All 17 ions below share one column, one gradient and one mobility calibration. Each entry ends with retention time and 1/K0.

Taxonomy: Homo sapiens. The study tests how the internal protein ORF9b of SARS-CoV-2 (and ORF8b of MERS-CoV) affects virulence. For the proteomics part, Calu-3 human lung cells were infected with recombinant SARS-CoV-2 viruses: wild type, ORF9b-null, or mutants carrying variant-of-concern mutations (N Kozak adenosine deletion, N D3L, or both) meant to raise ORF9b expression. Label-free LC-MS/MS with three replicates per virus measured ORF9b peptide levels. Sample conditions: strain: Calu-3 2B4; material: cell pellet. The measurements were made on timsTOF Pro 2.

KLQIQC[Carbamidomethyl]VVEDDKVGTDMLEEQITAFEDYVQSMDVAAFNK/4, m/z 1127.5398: 58.4 min, 1/K0 0.994
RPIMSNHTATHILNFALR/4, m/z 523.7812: 55.6 min, 1/K0 0.858
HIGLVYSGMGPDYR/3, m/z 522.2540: 49.5 min, 1/K0 0.864
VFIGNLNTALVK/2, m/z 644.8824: 48.7 min, 1/K0 0.958
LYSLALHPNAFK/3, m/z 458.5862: 50.5 min, 1/K0 0.822
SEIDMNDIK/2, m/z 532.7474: 38.6 min, 1/K0 0.852
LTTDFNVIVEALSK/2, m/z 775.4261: 55.0 min, 1/K0 1.046
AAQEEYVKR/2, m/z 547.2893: 38.0 min, 1/K0 0.872
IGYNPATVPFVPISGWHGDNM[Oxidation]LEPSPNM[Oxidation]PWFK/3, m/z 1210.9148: 55.6 min, 1/K0 1.189
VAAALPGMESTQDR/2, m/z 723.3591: 40.4 min, 1/K0 0.976
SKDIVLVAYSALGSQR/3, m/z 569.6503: 51.5 min, 1/K0 0.909
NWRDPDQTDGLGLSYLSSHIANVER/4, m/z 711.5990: 53.6 min, 1/K0 1.003
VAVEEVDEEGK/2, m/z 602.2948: 33.3 min, 1/K0 0.877
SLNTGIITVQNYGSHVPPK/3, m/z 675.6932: 48.0 min, 1/K0 0.912
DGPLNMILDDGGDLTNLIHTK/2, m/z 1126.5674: 56.3 min, 1/K0 1.370
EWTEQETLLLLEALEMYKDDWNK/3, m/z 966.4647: 58.3 min, 1/K0 1.165
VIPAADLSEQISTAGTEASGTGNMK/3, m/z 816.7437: 44.8 min, 1/K0 1.068